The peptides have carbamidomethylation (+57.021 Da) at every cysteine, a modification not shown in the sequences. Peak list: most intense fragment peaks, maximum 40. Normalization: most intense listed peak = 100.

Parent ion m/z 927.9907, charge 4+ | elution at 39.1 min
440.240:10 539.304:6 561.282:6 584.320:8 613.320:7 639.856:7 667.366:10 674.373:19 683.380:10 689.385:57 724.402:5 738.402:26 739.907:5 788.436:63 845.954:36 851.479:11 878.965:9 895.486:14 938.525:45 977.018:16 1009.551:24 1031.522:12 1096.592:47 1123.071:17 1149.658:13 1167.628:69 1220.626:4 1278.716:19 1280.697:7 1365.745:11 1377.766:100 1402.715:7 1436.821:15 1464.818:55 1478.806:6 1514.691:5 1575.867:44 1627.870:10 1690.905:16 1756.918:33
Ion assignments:
| m/z | ion |
|---|---|
| 1377.766 | y14 |
| 1167.628 | y12 |
| 788.436 | y16^2+ |
| 689.385 | y14^2+ |
| 1464.818 | b13 |
| 1096.592 | y11 |
| 938.525 | y9 |
| 1575.867 | y16 |
| 845.954 | y17^2+ |
| 1756.918 | b15 |
| 738.402 | y7 |
| 1009.551 | y10 |
| 674.373 | b12-H2O^2+ |
| 1278.716 | b11 |
| 1123.071 | y21^2+ |
| 1690.905 | y17 |
| 977.018 | y19^2+ |
| 1436.821 | a13 |
| 895.486 | y18^2+ |
| 1149.658 | b10 |
| 1365.745 | b12 |
| 851.479 | y8 |
| 440.240 | y4 |
| 683.380 | b12^2+ |
| 667.366 | y6 |
| 1627.870 | b14 |
| 878.965 | b15^2+ |
| 584.320 | y12^2+ |
| 639.856 | b11^2+ |
| 613.320 | b5 |
| 1280.697 | y13 |
| 539.304 | y5 |
| 1478.806 | y15 |
| 739.907 | y15^2+ |
| 724.402 | b13-NH3^2+ |
Suggested sequence: ILQEELGRPIESVYEYVDPTPIASASIAQVHGAR - firm
Theoretical neutral mass: 3707.9159 Da
Intensity explained: 96%
Cleavages seen: 22 of 33
Observed mass: 3707.934 Da

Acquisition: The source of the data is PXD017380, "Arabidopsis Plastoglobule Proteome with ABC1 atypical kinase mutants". The biological source of the sample is Arabidopsis thaliana. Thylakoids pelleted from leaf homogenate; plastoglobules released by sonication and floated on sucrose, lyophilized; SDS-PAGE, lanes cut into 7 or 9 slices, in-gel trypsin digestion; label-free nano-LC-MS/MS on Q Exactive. Conditions of this sample: strain: Col-0; time: 2.5 weeks growth; medium: soil, 16 hour photoperiod. Proteolysis was carried out with trypsin. MS used: Q Exactive.